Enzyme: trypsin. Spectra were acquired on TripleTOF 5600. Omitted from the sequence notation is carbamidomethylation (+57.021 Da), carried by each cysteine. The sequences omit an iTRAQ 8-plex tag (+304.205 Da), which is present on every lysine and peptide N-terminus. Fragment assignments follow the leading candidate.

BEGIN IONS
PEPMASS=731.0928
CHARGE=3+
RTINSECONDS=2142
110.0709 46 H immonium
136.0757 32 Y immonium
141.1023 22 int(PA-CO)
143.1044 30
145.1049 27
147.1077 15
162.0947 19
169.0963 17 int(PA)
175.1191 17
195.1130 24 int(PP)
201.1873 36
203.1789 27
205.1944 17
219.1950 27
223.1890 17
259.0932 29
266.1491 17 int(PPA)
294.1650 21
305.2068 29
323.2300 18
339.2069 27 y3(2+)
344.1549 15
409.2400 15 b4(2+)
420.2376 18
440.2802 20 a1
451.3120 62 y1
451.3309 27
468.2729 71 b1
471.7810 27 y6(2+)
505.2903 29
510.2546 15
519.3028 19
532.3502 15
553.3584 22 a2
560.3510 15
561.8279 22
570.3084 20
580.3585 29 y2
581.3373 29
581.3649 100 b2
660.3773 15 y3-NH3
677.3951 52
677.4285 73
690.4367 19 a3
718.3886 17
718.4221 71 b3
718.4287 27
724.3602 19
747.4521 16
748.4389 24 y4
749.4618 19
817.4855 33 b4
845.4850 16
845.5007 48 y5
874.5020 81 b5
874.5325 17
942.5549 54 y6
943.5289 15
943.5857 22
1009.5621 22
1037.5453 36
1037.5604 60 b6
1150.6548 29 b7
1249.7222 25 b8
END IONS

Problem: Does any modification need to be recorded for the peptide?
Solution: No, there is none to report.

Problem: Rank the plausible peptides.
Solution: YLHVGYIVPPAPEK, probability 0.99